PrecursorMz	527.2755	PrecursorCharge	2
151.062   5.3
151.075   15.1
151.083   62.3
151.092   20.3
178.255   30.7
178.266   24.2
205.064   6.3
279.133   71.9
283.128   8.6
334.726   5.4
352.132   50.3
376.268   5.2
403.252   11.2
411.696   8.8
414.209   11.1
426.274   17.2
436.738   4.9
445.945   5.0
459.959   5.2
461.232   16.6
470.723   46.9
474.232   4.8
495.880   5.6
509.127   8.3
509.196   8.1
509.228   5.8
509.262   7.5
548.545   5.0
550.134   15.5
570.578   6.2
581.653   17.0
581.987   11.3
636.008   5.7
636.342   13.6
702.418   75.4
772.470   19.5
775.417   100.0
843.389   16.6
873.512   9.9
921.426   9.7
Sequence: M(ox)GFPVKVPY
Chance of being right: 99%
Mods: oxidation on M1
Molecular formula: C51H76N10O12S
Theoretical neutral mass: 1052.5365 Da
Error: -0.0 ppm
Matched intensity: 40%
From protein: General transcription factor II-I (GTF2I, P78347)
Residues: 886-894
Organism: Homo sapiens
Precursor neutral mass: 1052.536 Da
Fragment matches:
205.064 b2
279.133 y2
352.132 b3
436.738 b8^2
702.418 y6
775.417 b7

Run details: The specimen is from Homo sapiens. The sample: material: brain tumor tissue; clinical group: medulloblastoma; extract: HLA class I immunoprecipitation (W6/32). Note that the peptides were measured with no protease digestion. Instrument: Orbitrap Fusion Lumos, CID.